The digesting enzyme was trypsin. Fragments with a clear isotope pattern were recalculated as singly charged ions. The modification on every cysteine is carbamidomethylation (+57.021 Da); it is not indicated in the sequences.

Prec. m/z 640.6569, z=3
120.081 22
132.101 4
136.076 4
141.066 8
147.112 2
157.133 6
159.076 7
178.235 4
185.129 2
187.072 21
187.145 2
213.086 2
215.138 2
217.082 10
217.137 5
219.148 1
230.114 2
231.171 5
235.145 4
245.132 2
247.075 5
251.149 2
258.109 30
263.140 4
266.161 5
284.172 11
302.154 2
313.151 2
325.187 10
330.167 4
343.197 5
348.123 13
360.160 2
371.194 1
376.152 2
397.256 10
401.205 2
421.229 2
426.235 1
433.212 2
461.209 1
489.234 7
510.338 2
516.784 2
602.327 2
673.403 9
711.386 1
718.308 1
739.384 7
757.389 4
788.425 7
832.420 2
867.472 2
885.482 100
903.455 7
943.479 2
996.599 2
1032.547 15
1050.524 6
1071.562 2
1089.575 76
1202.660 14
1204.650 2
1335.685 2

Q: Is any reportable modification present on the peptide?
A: Nope.

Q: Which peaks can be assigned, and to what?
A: [(147.112, "y1 +K"), (284.172, "y2 +H"), (397.256, "y3 +L"), (510.338, "y4 +I"), (673.403, "y5 +Y"), (788.425, "y6 +D"), (885.482, "y7 +P"), (1032.547, "y8 +F"), (516.784, "y8^2"), (1089.575, "y9 +G"), (1202.660, "y10 +I"), (187.072, "b2 +AD"), (258.109, "b3 +A"), (371.194, "b4 +I"), (718.308, "b7 +TDM"), (266.161, "y2-18"), (867.472, "y7-18"), (1071.562, "y9-18"), (159.076, "a2"), (230.114, "a3"), (343.197, "a4"), (157.133, "internal-AI-28"), (185.129, "internal-AI"), (187.145, "internal-IT-28"), (213.086, "internal-PD"), (215.138, "internal-IT"), (217.082, "internal-TD"), (217.137, "internal-MI-28"), (245.132, "internal-MI"), (247.075, "internal-DM"), (251.149, "internal-LH"), (302.154, "internal-MIG"), (330.167, "internal-ITD"), (348.123, "internal-TDM"), (360.160, "internal-DMI"), (376.152, "internal-PDY"), (401.205, "internal-DAIT"), (461.209, "internal-ITDM"), (489.234, "internal-PDYI"), (120.081, "imm F"), (136.076, "imm Y")]

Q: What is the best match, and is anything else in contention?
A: ADAITDMIGFPDYILHK - 0.99